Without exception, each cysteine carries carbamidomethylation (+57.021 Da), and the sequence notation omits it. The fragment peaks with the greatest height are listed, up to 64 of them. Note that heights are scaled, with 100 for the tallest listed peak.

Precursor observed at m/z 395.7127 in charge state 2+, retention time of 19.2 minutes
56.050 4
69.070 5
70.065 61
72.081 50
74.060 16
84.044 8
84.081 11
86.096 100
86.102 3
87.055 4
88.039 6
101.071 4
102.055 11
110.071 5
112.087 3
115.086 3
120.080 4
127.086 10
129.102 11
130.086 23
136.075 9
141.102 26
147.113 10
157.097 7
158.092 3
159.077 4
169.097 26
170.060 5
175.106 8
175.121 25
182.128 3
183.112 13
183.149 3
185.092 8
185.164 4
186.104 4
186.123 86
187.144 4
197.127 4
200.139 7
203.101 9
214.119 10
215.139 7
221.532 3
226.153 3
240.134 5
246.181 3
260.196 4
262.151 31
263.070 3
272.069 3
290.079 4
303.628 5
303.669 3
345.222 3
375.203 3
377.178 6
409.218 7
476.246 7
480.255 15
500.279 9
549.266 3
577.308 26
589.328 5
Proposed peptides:
1. NVPAAYR (prob. 95%)
Molecular formula: C35H55N11O10 | Calculated mass: 789.4133 Da | Bond coverage: 4 of 6 | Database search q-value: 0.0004 | From protein: Cation-dependent mannose-6-phosphate receptor (M6PR, P20645) | Species: Homo sapiens
Labelled peaks:
a2	186.12
imm(P)	70.07
imm(V)	72.08
y5	577.31
y1	175.12
y4	480.26
b2	214.12
imm(Y)	136.08
y3	409.22
internal PAA	240.13
a1	87.06
imm(R-NH3)	112.09
y1-NH3	158.09

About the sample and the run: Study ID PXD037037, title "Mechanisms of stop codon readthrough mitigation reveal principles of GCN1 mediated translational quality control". Organisms in this study: Caenorhabditis elegans and Homo sapiens. Enzyme used for proteolysis: trypsin. Acquisition: HCD on Q Exactive HF.